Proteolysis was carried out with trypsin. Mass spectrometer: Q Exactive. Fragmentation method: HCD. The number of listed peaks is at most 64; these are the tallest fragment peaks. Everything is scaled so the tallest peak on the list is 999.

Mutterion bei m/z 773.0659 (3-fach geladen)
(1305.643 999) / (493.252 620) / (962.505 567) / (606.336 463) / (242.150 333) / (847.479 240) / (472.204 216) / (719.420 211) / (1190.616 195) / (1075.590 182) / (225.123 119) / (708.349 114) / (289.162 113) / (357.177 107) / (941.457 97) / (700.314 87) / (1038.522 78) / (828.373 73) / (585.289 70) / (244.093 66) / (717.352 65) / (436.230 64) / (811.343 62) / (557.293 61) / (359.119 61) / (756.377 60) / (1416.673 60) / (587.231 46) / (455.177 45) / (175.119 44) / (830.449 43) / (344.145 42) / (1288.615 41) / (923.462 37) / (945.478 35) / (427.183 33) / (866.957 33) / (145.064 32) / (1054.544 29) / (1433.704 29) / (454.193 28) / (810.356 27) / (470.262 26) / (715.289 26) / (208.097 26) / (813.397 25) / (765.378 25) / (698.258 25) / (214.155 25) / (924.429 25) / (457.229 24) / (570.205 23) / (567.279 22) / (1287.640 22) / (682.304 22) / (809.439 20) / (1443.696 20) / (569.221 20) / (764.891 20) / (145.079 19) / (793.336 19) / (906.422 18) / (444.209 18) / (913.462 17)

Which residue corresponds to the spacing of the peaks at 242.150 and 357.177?
Between the peaks lies a gap of 115.027, matching aspartate (D), for which the residue mass is 115.027.

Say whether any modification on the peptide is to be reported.
No modifications to list.

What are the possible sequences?
#1 IQDDIDQIIGFNRTPTISDR (confident)

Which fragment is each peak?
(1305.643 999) unknown / (493.252 620) unknown / (962.505 567) unknown / (606.336 463) unknown / (242.150 333) b2 / (847.479 240) unknown / (472.204 216) b4 / (719.420 211) unknown / (1190.616 195) unknown / (1075.590 182) unknown / (225.123 119) b2-NH3 / (708.349 114) unknown / (289.162 113) unknown / (357.177 107) b3 / (941.457 97) b8 / (700.314 87) b6 / (1038.522 78) y18^2 / (828.373 73) b7 / (585.289 70) b5 / (244.093 66) unknown / (717.352 65) unknown / (436.230 64) unknown / (811.343 62) b7-NH3 / (557.293 61) a5 / (359.119 61) int(QDD) / (756.377 60) b13-NH3^2 / (1416.673 60) unknown / (587.231 46) unknown / (455.177 45) b4-NH3 / (175.119 44) y1 / (830.449 43) unknown / (344.145 42) int(DDI) / (1288.615 41) unknown / (923.462 37) unknown / (945.478 35) unknown / (427.183 33) unknown / (866.957 33) y15^2 / (145.064 32) unknown / (1054.544 29) b9 / (1433.704 29) unknown / (454.193 28) b4-H2O / (810.356 27) b7-H2O / (470.262 26) int(IDQI) / (715.289 26) unknown / (208.097 26) unknown / (813.397 25) unknown / (765.378 25) unknown / (698.258 25) unknown / (214.155 25) a2 / (924.429 25) b8-NH3 / (457.229 24) unknown / (570.205 23) unknown / (567.279 22) b5-H2O / (1287.640 22) unknown / (682.304 22) b6-H2O / (809.439 20) y14^2 / (1443.696 20) unknown / (569.221 20) unknown / (764.891 20) b13^2 / (145.079 19) unknown / (793.336 19) unknown / (906.422 18) unknown / (444.209 18) a4 / (913.462 17) a8

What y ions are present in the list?
y1, y14, y15 and y18.

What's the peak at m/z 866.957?
The peak at m/z 866.957 comes from y15^2, that is, the last 15 residues (DQIIGFNRTPTISDR), charge 2+.